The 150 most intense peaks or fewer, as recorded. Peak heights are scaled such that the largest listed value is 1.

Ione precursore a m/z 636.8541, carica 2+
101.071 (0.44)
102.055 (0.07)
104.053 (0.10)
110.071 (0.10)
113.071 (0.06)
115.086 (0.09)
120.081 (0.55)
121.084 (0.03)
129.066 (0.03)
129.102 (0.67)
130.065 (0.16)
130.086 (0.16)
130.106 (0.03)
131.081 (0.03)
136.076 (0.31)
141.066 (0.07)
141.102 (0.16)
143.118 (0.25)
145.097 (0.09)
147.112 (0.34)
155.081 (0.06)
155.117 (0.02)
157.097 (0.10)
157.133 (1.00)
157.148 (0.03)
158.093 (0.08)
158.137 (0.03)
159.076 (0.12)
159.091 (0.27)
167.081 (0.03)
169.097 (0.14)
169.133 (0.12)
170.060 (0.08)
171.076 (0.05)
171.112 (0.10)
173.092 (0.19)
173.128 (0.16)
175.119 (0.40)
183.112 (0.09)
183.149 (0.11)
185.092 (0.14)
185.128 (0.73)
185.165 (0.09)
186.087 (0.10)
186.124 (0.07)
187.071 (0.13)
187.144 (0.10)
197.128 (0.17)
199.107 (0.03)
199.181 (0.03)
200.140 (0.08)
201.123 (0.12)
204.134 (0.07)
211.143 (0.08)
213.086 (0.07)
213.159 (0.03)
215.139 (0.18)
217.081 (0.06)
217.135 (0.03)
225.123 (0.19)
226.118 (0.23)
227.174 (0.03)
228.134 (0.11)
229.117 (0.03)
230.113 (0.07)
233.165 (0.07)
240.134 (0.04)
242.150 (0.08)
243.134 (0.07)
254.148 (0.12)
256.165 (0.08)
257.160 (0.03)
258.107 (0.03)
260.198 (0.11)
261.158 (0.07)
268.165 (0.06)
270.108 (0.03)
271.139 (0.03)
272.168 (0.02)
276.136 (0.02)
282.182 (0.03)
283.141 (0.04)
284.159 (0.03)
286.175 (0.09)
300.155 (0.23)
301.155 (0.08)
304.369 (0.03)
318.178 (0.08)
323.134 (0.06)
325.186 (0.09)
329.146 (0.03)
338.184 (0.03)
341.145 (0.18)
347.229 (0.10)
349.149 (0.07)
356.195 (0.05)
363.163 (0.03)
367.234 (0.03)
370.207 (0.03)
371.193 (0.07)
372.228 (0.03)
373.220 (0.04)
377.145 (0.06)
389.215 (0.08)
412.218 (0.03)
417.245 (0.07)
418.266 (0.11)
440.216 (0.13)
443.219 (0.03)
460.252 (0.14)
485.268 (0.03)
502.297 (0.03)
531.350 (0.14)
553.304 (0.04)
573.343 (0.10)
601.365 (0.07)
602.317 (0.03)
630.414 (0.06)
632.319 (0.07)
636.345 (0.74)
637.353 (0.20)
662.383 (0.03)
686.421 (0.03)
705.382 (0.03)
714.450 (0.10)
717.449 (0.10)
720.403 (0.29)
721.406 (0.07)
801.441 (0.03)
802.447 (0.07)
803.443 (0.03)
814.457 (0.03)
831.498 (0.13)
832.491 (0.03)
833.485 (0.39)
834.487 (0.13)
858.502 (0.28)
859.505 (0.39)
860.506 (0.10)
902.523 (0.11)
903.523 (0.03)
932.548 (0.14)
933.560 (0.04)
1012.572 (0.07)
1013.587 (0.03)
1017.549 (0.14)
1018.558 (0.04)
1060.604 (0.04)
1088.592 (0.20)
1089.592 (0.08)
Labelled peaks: 101.07 imm Q | 120.08 imm F | 121.08 imm F isotope | 158.09 y1-NH3 | 175.12 y1 | 185.09 a2 | 213.09 b2 | 323.13 b3-H2O | 341.15 b3 | 356.20 y3-NH3 | 373.22 y3 | 412.22 a4 | 417.25 y7++ | 440.22 b4 | 443.22 y4-NH3 | 460.25 y4 | 553.30 b5 | 573.34 y5 | 720.40 y6 | 721.41 y6 isotope | 833.49 y7 | 834.49 y7 isotope | 932.55 y8 | 933.56 y8 isotope | 1060.60 y9
Candidate sequences:
#1 DPQVLFLSPTR, 0.99
Modifications: none | Formula: C58H93N15O17 | Bond coverage: 8 of 10 | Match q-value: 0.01 | Measured neutral mass: 1271.694 Da | Residues whose order the peaks leave open: D1-P2, P9-T10

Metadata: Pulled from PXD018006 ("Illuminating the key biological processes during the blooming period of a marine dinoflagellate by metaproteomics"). The sample comes from Prorocentrum donghaiense. Sample conditions: material: cells (field phytoplankton); setting: coastal sea, dinoflagellate bloom area; extract: tryptic peptides, high-pH reversed-phase fraction. Protease for the digest: trypsin. Run on Q Exactive HF, fragmented with HCD.